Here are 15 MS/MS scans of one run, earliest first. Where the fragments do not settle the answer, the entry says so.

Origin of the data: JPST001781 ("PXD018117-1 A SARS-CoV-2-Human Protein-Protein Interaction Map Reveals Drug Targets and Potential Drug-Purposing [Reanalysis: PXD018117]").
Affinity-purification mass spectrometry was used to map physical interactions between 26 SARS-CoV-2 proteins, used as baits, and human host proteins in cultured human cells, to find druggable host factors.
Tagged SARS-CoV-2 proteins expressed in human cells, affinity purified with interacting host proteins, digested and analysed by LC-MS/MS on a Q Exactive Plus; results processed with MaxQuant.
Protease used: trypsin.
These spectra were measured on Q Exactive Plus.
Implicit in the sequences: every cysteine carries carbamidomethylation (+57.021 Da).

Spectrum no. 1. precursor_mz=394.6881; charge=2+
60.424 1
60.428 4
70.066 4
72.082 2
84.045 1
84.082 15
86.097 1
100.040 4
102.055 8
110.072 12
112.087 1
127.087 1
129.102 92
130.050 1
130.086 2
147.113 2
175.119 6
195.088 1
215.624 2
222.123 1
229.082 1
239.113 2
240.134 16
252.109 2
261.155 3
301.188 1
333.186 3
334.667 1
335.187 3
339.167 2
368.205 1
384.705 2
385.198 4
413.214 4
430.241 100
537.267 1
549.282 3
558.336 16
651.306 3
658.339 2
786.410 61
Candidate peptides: {"HNFEGGK": "90%"}
Annotated peaks:
60.424 1 n/a
60.428 4 n/a
70.066 4 n/a
72.082 2 n/a
84.045 1 Imm-E-H2O
84.082 15 Imm-K-NH3
86.097 1 n/a
100.040 4 n/a
102.055 8 Imm-E
110.072 12 Imm-H
112.087 1 n/a
127.087 1 n/a
129.102 92 y1-H2O
130.050 1 n/a
130.086 2 y1-NH3
147.113 2 y1
175.119 6 n/a
195.088 1 n/a
215.624 2 n/a
222.123 1 n/a
229.082 1 n/a
239.113 2 n/a
240.134 16 n/a
252.109 2 b2
261.155 3 y3
301.188 1 n/a
333.186 3 n/a
334.667 1 n/a
335.187 3 n/a
339.167 2 n/a
368.205 1 n/a
384.705 2 n/a
385.198 4 n/a
413.214 4 n/a
430.241 100 n/a
537.267 1 y5
549.282 3 n/a
558.336 16 n/a
651.306 3 y6
658.339 2 n/a
786.410 61 n/a

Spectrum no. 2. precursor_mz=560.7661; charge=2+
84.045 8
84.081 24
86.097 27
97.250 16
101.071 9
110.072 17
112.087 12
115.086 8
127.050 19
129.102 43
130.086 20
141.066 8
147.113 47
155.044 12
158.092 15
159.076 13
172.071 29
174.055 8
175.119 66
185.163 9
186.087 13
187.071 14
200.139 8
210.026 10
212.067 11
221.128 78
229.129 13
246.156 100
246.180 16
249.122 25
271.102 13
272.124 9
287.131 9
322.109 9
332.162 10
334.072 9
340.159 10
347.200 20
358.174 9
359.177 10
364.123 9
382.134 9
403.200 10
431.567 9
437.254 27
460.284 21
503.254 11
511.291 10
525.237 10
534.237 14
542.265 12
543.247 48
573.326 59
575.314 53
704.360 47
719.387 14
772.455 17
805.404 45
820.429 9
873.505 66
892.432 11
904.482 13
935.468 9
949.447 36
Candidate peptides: {"GNGSTEDLTAR": "99%"}
Annotated peaks:
84.045 8 Imm-E-H2O
84.081 24 n/a
86.097 27 Imm-L/I
97.250 16 n/a
101.071 9 n/a
110.072 17 n/a
112.087 12 Imm-R-NH3
115.086 8 n/a
127.050 19 n/a
129.102 43 n/a
130.086 20 n/a
141.066 8 n/a
147.113 47 n/a
155.044 12 b2-NH3
158.092 15 y1-NH3
159.076 13 n/a
172.071 29 b2
174.055 8 n/a
175.119 66 y1
185.163 9 n/a
186.087 13 n/a
187.071 14 n/a
200.139 8 n/a
210.026 10 n/a
212.067 11 b3-NH3
221.128 78 n/a
229.129 13 y2-NH3
246.156 100 y2
246.180 16 n/a
249.122 25 n/a
271.102 13 n/a
272.124 9 n/a
287.131 9 n/a
322.109 9 n/a
332.162 10 n/a
334.072 9 n/a
340.159 10 n/a
347.200 20 y3
358.174 9 n/a
359.177 10 n/a
364.123 9 n/a
382.134 9 n/a
403.200 10 y7^2+
431.567 9 n/a
437.254 27 n/a
460.284 21 y4
503.254 11 n/a
511.291 10 n/a
525.237 10 n/a
534.237 14 n/a
542.265 12 n/a
543.247 48 n/a
573.326 59 n/a
575.314 53 y5
704.360 47 y6
719.387 14 n/a
772.455 17 n/a
805.404 45 y7
820.429 9 n/a
873.505 66 n/a
892.432 11 y8
904.482 13 n/a
935.468 9 n/a
949.447 36 y9

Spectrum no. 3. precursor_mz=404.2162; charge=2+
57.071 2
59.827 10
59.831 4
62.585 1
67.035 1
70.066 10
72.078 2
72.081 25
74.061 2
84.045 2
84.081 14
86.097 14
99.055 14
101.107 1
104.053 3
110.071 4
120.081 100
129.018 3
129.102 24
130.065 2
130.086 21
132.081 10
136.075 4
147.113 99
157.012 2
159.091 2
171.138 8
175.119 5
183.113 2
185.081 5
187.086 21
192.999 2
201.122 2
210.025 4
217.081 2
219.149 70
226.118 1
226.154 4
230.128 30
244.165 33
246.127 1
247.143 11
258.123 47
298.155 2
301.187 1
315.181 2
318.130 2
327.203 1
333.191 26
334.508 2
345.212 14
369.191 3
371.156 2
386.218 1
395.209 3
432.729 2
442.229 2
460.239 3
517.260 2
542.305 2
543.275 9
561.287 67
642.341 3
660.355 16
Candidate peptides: {"FVTDTPK": "99%"}
Annotated peaks:
57.071 2 n/a
59.827 10 n/a
59.831 4 n/a
62.585 1 n/a
67.035 1 n/a
70.066 10 Imm-P
72.078 2 n/a
72.081 25 Imm-V
74.061 2 Imm-T
84.045 2 n/a
84.081 14 Imm-K-NH3
86.097 14 n/a
99.055 14 n/a
101.107 1 Imm-K
104.053 3 n/a
110.071 4 n/a
120.081 100 Imm-F
129.018 3 n/a
129.102 24 y1-H2O
130.065 2 n/a
130.086 21 y1-NH3
132.081 10 n/a
136.075 4 n/a
147.113 99 y1
157.012 2 n/a
159.091 2 n/a
171.138 8 n/a
175.119 5 n/a
183.113 2 int(VT-H2O)
185.081 5 n/a
187.086 21 n/a
192.999 2 n/a
201.122 2 int(VT)
210.025 4 n/a
217.081 2 int(TD)
219.149 70 a2
226.118 1 n/a
226.154 4 y2-H2O
230.128 30 n/a
244.165 33 y2
246.127 1 n/a
247.143 11 b2
258.123 47 n/a
298.155 2 n/a
301.187 1 n/a
315.181 2 n/a
318.130 2 int(TDT)
327.203 1 y3-H2O
333.191 26 n/a
334.508 2 n/a
345.212 14 y3
369.191 3 n/a
371.156 2 n/a
386.218 1 n/a
395.209 3 precursor-H2O^2+
432.729 2 n/a
442.229 2 y4-H2O
460.239 3 y4
517.260 2 n/a
542.305 2 n/a
543.275 9 y5-H2O
561.287 67 y5
642.341 3 y6-H2O
660.355 16 y6

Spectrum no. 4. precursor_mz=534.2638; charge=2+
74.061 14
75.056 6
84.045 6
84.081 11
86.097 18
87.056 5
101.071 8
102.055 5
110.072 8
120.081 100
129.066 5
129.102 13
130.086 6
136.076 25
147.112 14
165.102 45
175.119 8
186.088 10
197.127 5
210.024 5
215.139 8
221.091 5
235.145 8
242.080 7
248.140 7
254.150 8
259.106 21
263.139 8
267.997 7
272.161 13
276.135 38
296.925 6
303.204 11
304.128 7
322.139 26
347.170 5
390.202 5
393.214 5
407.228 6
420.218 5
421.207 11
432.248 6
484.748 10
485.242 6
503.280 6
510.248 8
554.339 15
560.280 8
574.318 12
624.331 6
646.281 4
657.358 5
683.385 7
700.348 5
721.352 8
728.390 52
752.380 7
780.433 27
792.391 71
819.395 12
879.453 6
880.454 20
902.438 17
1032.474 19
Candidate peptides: {"FQAM(+15.99)AAEGVK": "99%"}
Annotated peaks:
74.061 14 n/a
75.056 6 n/a
84.045 6 Imm-E-H2O
84.081 11 Imm-K-NH3
86.097 18 n/a
87.056 5 n/a
101.071 8 Imm-Q
102.055 5 Imm-E
110.072 8 n/a
120.081 100 Imm-F
129.066 5 n/a
129.102 13 y1-H2O
130.086 6 y1-NH3
136.076 25 n/a
147.112 14 y1
165.102 45 n/a
175.119 8 n/a
186.088 10 n/a
197.127 5 n/a
210.024 5 n/a
215.139 8 n/a
221.091 5 n/a
235.145 8 n/a
242.080 7 n/a
248.140 7 a2
254.150 8 n/a
259.106 21 b2-NH3
263.139 8 n/a
267.997 7 n/a
272.161 13 n/a
276.135 38 b2
296.925 6 n/a
303.204 11 y3
304.128 7 n/a
322.139 26 n/a
347.170 5 b3
390.202 5 n/a
393.214 5 n/a
407.228 6 n/a
420.218 5 n/a
421.207 11 n/a
432.248 6 y4
484.748 10 n/a
485.242 6 n/a
503.280 6 y5
510.248 8 n/a
554.339 15 n/a
560.280 8 n/a
574.318 12 y6
624.331 6 n/a
646.281 4 n/a
657.358 5 y7-CH4SO
683.385 7 n/a
700.348 5 n/a
721.352 8 y7
728.390 52 y8-CH4SO
752.380 7 n/a
780.433 27 n/a
792.391 71 y8
819.395 12 n/a
879.453 6 n/a
880.454 20 n/a
902.438 17 y9-H2O
1032.474 19 n/a

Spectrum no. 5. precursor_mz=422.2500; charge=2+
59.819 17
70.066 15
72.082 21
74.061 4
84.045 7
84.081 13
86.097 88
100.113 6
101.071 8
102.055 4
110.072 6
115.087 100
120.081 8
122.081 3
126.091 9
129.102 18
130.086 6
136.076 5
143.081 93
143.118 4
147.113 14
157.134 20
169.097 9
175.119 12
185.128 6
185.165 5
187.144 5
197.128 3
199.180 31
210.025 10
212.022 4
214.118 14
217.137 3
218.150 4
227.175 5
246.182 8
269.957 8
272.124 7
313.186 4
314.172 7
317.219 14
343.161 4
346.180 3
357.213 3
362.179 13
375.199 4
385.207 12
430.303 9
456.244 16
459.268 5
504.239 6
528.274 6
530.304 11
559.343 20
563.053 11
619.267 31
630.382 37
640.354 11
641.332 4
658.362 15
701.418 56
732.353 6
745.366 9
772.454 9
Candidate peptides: {"AAAAEIAVK": "99%"}
Annotated peaks:
59.819 17 n/a
70.066 15 n/a
72.082 21 Imm-V
74.061 4 n/a
84.045 7 Imm-E-H2O
84.081 13 Imm-K-NH3
86.097 88 Imm-L/I
100.113 6 n/a
101.071 8 n/a
102.055 4 Imm-E
110.072 6 n/a
115.087 100 a2
120.081 8 n/a
122.081 3 n/a
126.091 9 n/a
129.102 18 y1-H2O
130.086 6 y1-NH3
136.076 5 n/a
143.081 93 b2
143.118 4 n/a
147.113 14 y1
157.134 20 int(IA-CO)
169.097 9 n/a
175.119 12 n/a
185.128 6 int(IA)
185.165 5 n/a
187.144 5 n/a
197.128 3 n/a
199.180 31 n/a
210.025 10 n/a
212.022 4 n/a
214.118 14 b3
217.137 3 n/a
218.150 4 n/a
227.175 5 n/a
246.182 8 y2
269.957 8 n/a
272.124 7 int(AAE)
313.186 4 n/a
314.172 7 int(AEI)
317.219 14 y3
343.161 4 int(AAAE)
346.180 3 n/a
357.213 3 n/a
362.179 13 n/a
375.199 4 n/a
385.207 12 int(AAEI)
430.303 9 y4
456.244 16 n/a
459.268 5 n/a
504.239 6 n/a
528.274 6 n/a
530.304 11 n/a
559.343 20 y5
563.053 11 n/a
619.267 31 n/a
630.382 37 y6
640.354 11 n/a
641.332 4 n/a
658.362 15 n/a
701.418 56 y7
732.353 6 n/a
745.366 9 n/a
772.454 9 y8

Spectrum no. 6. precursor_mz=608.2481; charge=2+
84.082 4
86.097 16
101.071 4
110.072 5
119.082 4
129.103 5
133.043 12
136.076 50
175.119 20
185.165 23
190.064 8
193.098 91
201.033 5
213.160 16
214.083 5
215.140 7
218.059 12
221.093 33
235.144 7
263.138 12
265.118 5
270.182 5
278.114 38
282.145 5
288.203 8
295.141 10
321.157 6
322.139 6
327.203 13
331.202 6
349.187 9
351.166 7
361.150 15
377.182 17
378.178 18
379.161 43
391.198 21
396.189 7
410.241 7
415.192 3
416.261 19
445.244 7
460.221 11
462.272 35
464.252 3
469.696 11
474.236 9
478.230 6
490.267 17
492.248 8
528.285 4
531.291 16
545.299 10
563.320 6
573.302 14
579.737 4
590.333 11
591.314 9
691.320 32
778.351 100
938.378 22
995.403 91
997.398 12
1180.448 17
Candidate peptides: {"GYGCSCDQLR": "99%"}
Annotated peaks:
84.082 4 n/a
86.097 16 Imm-L/I
101.071 4 Imm-Q
110.072 5 n/a
119.082 4 n/a
129.103 5 n/a
133.043 12 Imm-C(cam)
136.076 50 Imm-Y
175.119 20 y1
185.165 23 n/a
190.064 8 int(GC-CO)
193.098 91 a2
201.033 5 n/a
213.160 16 n/a
214.083 5 n/a
215.140 7 n/a
218.059 12 int(GC)
221.093 33 b2
235.144 7 n/a
263.138 12 n/a
265.118 5 n/a
270.182 5 n/a
278.114 38 b3
282.145 5 n/a
288.203 8 y2
295.141 10 n/a
321.157 6 n/a
322.139 6 n/a
327.203 13 n/a
331.202 6 n/a
349.187 9 n/a
351.166 7 n/a
361.150 15 n/a
377.182 17 n/a
378.178 18 n/a
379.161 43 n/a
391.198 21 n/a
396.189 7 n/a
410.241 7 n/a
415.192 3 n/a
416.261 19 y3
445.244 7 n/a
460.221 11 n/a
462.272 35 n/a
464.252 3 n/a
469.696 11 y7^2+
474.236 9 n/a
478.230 6 n/a
490.267 17 n/a
492.248 8 n/a
528.285 4 n/a
531.291 16 y4
545.299 10 n/a
563.320 6 n/a
573.302 14 n/a
579.737 4 y9^2+
590.333 11 n/a
591.314 9 n/a
691.320 32 y5
778.351 100 y6
938.378 22 y7
995.403 91 y8
997.398 12 n/a
1180.448 17 n/a

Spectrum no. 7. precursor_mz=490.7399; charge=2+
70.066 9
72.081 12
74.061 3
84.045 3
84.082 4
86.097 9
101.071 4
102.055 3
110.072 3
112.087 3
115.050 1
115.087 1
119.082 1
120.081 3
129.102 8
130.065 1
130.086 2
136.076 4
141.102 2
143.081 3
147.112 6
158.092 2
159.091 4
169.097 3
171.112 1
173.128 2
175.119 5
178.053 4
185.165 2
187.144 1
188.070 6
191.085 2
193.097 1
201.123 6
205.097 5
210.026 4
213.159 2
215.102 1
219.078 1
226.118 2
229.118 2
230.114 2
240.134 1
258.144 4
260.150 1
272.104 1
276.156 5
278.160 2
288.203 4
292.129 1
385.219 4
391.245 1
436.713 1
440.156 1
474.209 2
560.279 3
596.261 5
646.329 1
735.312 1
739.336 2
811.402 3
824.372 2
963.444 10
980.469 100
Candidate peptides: {"RLDFGGCR": "90%"}
Annotated peaks:
70.066 9 n/a
72.081 12 n/a
74.061 3 n/a
84.045 3 n/a
84.082 4 n/a
86.097 9 Imm-L/I
101.071 4 n/a
102.055 3 n/a
110.072 3 n/a
112.087 3 Imm-R-NH3
115.050 1 n/a
115.087 1 n/a
119.082 1 n/a
120.081 3 Imm-F
129.102 8 n/a
130.065 1 n/a
130.086 2 n/a
136.076 4 n/a
141.102 2 n/a
143.081 3 n/a
147.112 6 n/a
158.092 2 y1-NH3
159.091 4 n/a
169.097 3 n/a
171.112 1 n/a
173.128 2 n/a
175.119 5 y1
178.053 4 n/a
185.165 2 n/a
187.144 1 n/a
188.070 6 n/a
191.085 2 n/a
193.097 1 n/a
201.123 6 n/a
205.097 5 n/a
210.026 4 n/a
213.159 2 n/a
215.102 1 n/a
219.078 1 n/a
226.118 2 n/a
229.118 2 n/a
230.114 2 n/a
240.134 1 n/a
258.144 4 n/a
260.150 1 n/a
272.104 1 n/a
276.156 5 n/a
278.160 2 n/a
288.203 4 n/a
292.129 1 n/a
385.219 4 b3
391.245 1 n/a
436.713 1 n/a
440.156 1 n/a
474.209 2 n/a
560.279 3 n/a
596.261 5 y5
646.329 1 b6
735.312 1 n/a
739.336 2 n/a
811.402 3 n/a
824.372 2 y7
963.444 10 n/a
980.469 100 precursor

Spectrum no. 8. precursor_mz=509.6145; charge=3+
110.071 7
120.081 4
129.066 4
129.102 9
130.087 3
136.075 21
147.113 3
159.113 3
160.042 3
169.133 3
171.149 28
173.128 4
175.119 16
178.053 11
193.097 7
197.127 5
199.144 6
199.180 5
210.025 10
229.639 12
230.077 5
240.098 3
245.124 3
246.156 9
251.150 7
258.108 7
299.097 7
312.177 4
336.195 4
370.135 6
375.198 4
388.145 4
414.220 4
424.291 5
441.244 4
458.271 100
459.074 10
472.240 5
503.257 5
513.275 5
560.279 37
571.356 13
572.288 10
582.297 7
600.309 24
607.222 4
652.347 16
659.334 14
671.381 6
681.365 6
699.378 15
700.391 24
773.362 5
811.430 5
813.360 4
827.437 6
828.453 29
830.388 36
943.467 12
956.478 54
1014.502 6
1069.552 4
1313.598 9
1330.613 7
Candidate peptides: {"VREQSVQEIPVSR": "99%"}
Annotated peaks:
110.071 7 n/a
120.081 4 b2-NH3^2+
129.066 4 n/a
129.102 9 n/a
130.087 3 n/a
136.075 21 n/a
147.113 3 n/a
159.113 3 n/a
160.042 3 n/a
169.133 3 int(PV-CO)
171.149 28 n/a
173.128 4 n/a
175.119 16 y1
178.053 11 n/a
193.097 7 n/a
197.127 5 int(PV)
199.144 6 n/a
199.180 5 n/a
210.025 10 n/a
229.639 12 y4^2+
230.077 5 n/a
240.098 3 int(EQ-H2O)
245.124 3 y2-NH3
246.156 9 n/a
251.150 7 n/a
258.108 7 int(EQ)
299.097 7 n/a
312.177 4 n/a
336.195 4 n/a
370.135 6 n/a
375.198 4 n/a
388.145 4 n/a
414.220 4 b7^2+
424.291 5 n/a
441.244 4 y4-NH3
458.271 100 y4
459.074 10 n/a
472.240 5 n/a
503.257 5 n/a
513.275 5 b4
560.279 37 n/a
571.356 13 y5
572.288 10 n/a
582.297 7 b5-H2O
600.309 24 b5
607.222 4 n/a
652.347 16 n/a
659.334 14 n/a
671.381 6 a6
681.365 6 b6-H2O
699.378 15 b6
700.391 24 y6
773.362 5 n/a
811.430 5 y7-NH3
813.360 4 n/a
827.437 6 b7
828.453 29 y7
830.388 36 n/a
943.467 12 n/a
956.478 54 b8
1014.502 6 n/a
1069.552 4 b9
1313.598 9 n/a
1330.613 7 n/a

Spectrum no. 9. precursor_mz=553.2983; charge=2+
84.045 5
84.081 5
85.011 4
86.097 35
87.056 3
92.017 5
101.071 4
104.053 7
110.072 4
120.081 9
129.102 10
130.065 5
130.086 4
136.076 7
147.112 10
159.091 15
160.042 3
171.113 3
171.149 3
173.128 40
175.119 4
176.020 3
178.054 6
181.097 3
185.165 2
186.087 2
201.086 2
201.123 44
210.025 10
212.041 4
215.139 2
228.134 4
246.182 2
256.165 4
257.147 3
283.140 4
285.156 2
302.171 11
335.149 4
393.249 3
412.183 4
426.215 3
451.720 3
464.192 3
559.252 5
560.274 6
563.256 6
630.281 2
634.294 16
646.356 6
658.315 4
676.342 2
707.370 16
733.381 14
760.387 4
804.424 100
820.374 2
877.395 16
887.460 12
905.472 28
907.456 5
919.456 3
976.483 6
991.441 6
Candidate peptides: {"SLTPGQEFVK": "99%"}
Annotated peaks:
84.045 5 Imm-E-H2O
84.081 5 Imm-K-NH3
85.011 4 n/a
86.097 35 Imm-L/I
87.056 3 n/a
92.017 5 n/a
101.071 4 Imm-Q
104.053 7 n/a
110.072 4 n/a
120.081 9 Imm-F
129.102 10 y1-H2O
130.065 5 n/a
130.086 4 y1-NH3
136.076 7 n/a
147.112 10 y1
159.091 15 n/a
160.042 3 n/a
171.113 3 n/a
171.149 3 n/a
173.128 40 a2
175.119 4 n/a
176.020 3 n/a
178.054 6 n/a
181.097 3 n/a
185.165 2 n/a
186.087 2 int(GQ)
201.086 2 n/a
201.123 44 b2
210.025 10 n/a
212.041 4 n/a
215.139 2 int(LT)
228.134 4 n/a
246.182 2 y2
256.165 4 n/a
257.147 3 n/a
283.140 4 int(PGQ)
285.156 2 n/a
302.171 11 b3
335.149 4 n/a
393.249 3 y3
412.183 4 int(PGQE)
426.215 3 n/a
451.720 3 n/a
464.192 3 n/a
559.252 5 int(PGQEF)
560.274 6 n/a
563.256 6 n/a
630.281 2 n/a
634.294 16 n/a
646.356 6 n/a
658.315 4 int(PGQEFV)
676.342 2 n/a
707.370 16 y6
733.381 14 n/a
760.387 4 n/a
804.424 100 y7
820.374 2 n/a
877.395 16 n/a
887.460 12 y8-H2O
905.472 28 y8
907.456 5 n/a
919.456 3 n/a
976.483 6 n/a
991.441 6 n/a

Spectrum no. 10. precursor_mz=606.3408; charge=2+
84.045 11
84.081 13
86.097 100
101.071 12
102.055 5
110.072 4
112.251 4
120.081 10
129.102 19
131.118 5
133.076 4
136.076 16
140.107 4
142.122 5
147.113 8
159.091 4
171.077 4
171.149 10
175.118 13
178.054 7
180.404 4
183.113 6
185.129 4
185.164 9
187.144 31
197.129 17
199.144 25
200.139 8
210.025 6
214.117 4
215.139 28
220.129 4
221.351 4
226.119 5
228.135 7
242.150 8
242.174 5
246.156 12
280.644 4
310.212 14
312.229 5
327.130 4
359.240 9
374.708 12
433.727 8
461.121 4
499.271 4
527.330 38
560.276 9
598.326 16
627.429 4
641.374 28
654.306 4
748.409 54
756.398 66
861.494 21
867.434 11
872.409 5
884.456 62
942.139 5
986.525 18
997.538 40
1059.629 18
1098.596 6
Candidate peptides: {"LTLQDNPAIAR": "99%"}
Annotated peaks:
84.045 11 Imm-Q-NH3
84.081 13 n/a
86.097 100 Imm-L/I
101.071 12 Imm-Q
102.055 5 n/a
110.072 4 n/a
112.251 4 n/a
120.081 10 n/a
129.102 19 n/a
131.118 5 n/a
133.076 4 n/a
136.076 16 n/a
140.107 4 n/a
142.122 5 n/a
147.113 8 n/a
159.091 4 n/a
171.077 4 n/a
171.149 10 n/a
175.118 13 y1
178.054 7 n/a
180.404 4 n/a
183.113 6 n/a
185.129 4 int(AI)
185.164 9 n/a
187.144 31 a2
197.129 17 b2-H2O
199.144 25 n/a
200.139 8 n/a
210.025 6 n/a
214.117 4 n/a
215.139 28 b2
220.129 4 n/a
221.351 4 n/a
226.119 5 n/a
228.135 7 n/a
242.150 8 int(LQ)
242.174 5 n/a
246.156 12 y2
280.644 4 n/a
310.212 14 b3-H2O
312.229 5 n/a
327.130 4 int(DNP)
359.240 9 y3
374.708 12 n/a
433.727 8 y8-H2O^2+
461.121 4 n/a
499.271 4 y9^2+
527.330 38 y5
560.276 9 n/a
598.326 16 n/a
627.429 4 n/a
641.374 28 y6
654.306 4 n/a
748.409 54 n/a
756.398 66 y7
861.494 21 n/a
867.434 11 y8-NH3
872.409 5 n/a
884.456 62 y8
942.139 5 n/a
986.525 18 n/a
997.538 40 y9
1059.629 18 n/a
1098.596 6 y10

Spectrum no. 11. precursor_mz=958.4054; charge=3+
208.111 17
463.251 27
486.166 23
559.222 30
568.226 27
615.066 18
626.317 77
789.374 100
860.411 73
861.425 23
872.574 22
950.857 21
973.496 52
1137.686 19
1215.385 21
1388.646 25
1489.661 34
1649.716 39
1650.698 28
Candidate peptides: {"QM(+15.99)SCAAGTTQTACTDDNALAYYNTTK": "90%"}
Annotated peaks:
208.111 17 n/a
463.251 27 y4
486.166 23 n/a
559.222 30 n/a
568.226 27 n/a
615.066 18 n/a
626.317 77 y5
789.374 100 y6
860.411 73 y7
861.425 23 n/a
872.574 22 n/a
950.857 21 n/a
973.496 52 y8
1137.686 19 n/a
1215.385 21 n/a
1388.646 25 y12
1489.661 34 y13
1649.716 39 y14
1650.698 28 n/a

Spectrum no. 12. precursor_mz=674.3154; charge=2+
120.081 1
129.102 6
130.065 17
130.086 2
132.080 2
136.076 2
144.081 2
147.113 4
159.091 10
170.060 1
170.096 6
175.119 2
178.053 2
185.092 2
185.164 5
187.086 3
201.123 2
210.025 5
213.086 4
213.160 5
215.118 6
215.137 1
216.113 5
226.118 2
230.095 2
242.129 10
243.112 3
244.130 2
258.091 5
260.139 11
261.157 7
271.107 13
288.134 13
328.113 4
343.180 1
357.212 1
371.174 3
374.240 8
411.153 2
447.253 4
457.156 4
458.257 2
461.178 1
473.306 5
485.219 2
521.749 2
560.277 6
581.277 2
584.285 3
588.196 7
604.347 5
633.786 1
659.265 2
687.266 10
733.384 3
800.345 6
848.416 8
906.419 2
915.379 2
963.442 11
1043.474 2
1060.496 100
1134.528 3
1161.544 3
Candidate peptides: {"WTPDDEMVLNK": "99%"}
Annotated peaks:
120.081 1 n/a
129.102 6 y1-H2O
130.065 17 n/a
130.086 2 y1-NH3
132.080 2 n/a
136.076 2 n/a
144.081 2 n/a
147.113 4 y1
159.091 10 Imm-W
170.060 1 n/a
170.096 6 n/a
175.119 2 n/a
178.053 2 n/a
185.092 2 int(PD-CO)
185.164 5 int(VL-CO)
187.086 3 n/a
201.123 2 n/a
210.025 5 n/a
213.086 4 int(PD)
213.160 5 int(VL)
215.118 6 n/a
215.137 1 n/a
216.113 5 n/a
226.118 2 n/a
230.095 2 n/a
242.129 10 n/a
243.112 3 n/a
244.130 2 y2-NH3
258.091 5 n/a
260.139 11 a2
261.157 7 y2
271.107 13 n/a
288.134 13 b2
328.113 4 int(PDD)
343.180 1 n/a
357.212 1 y3-NH3
371.174 3 n/a
374.240 8 y3
411.153 2 n/a
447.253 4 n/a
457.156 4 int(PDDE)
458.257 2 n/a
461.178 1 n/a
473.306 5 y4
485.219 2 n/a
521.749 2 y9-H2O^2+
560.277 6 n/a
581.277 2 y10^2+
584.285 3 n/a
588.196 7 int(PDDEM)
604.347 5 y5
633.786 1 n/a
659.265 2 n/a
687.266 10 int(PDDEMV)
733.384 3 y6
800.345 6 n/a
848.416 8 y7
906.419 2 n/a
915.379 2 n/a
963.442 11 y8
1043.474 2 y9-NH3
1060.496 100 y9
1134.528 3 n/a
1161.544 3 y10

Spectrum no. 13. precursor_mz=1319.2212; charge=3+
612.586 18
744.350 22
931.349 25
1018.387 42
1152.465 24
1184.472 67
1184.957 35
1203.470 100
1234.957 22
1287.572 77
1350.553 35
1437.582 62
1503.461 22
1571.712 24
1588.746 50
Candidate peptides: {"M(+15.99)LCTHTGTGQAITVTPEANM(+15.99)DQESFGGASCCLYCR": "60%"}
Annotated peaks:
612.586 18 n/a
744.350 22 b14^2+
931.349 25 y6
1018.387 42 y7
1152.465 24 y20-CH4SO^2+
1184.472 67 y20^2+
1184.957 35 n/a
1203.470 100 y10
1234.957 22 n/a
1287.572 77 b12
1350.553 35 y11
1437.582 62 y12
1503.461 22 n/a
1571.712 24 b15-NH3
1588.746 50 b15

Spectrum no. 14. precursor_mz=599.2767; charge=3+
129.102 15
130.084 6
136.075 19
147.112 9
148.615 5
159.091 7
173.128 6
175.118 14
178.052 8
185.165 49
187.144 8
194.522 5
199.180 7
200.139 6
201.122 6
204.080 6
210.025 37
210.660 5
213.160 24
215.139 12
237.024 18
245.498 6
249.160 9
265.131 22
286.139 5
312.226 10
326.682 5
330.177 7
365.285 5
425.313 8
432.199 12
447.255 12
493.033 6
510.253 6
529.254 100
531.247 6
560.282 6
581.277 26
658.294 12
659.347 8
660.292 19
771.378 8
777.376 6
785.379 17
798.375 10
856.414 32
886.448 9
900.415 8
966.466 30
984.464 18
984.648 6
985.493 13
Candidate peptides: {"SDGTGTIYTELEPPCR": "90%"}
Annotated peaks:
129.102 15 n/a
130.084 6 n/a
136.075 19 Imm-Y
147.112 9 n/a
148.615 5 n/a
159.091 7 n/a
173.128 6 n/a
175.118 14 y1
178.052 8 n/a
185.165 49 n/a
187.144 8 n/a
194.522 5 n/a
199.180 7 n/a
200.139 6 n/a
201.122 6 n/a
204.080 6 n/a
210.025 37 n/a
210.660 5 n/a
213.160 24 n/a
215.139 12 n/a
237.024 18 n/a
245.498 6 n/a
249.160 9 n/a
265.131 22 y4^2+
286.139 5 n/a
312.226 10 n/a
326.682 5 n/a
330.177 7 n/a
365.285 5 n/a
425.313 8 n/a
432.199 12 y3
447.255 12 n/a
493.033 6 n/a
510.253 6 n/a
529.254 100 y4
531.247 6 n/a
560.282 6 n/a
581.277 26 n/a
658.294 12 y5
659.347 8 n/a
660.292 19 n/a
771.378 8 y6
777.376 6 n/a
785.379 17 n/a
798.375 10 n/a
856.414 32 n/a
886.448 9 n/a
900.415 8 y7
966.466 30 n/a
984.464 18 n/a
984.648 6 n/a
985.493 13 n/a

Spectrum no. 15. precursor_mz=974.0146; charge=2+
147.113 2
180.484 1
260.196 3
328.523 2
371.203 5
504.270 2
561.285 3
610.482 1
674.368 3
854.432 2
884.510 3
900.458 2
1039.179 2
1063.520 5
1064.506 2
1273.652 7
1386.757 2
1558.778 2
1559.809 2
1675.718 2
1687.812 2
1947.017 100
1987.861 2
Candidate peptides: {"RVDWTIEYPIIGDELK": "99%"}
Annotated peaks:
147.113 2 y1
180.484 1 n/a
260.196 3 y2
328.523 2 n/a
371.203 5 b3
504.270 2 y4
561.285 3 y5
610.482 1 n/a
674.368 3 y6
854.432 2 n/a
884.510 3 y8
900.458 2 b7
1039.179 2 n/a
1063.520 5 b8
1064.506 2 n/a
1273.652 7 b10
1386.757 2 b11
1558.778 2 b13
1559.809 2 y13-NH3
1675.718 2 n/a
1687.812 2 b14
1947.017 100 precursor
1987.861 2 n/a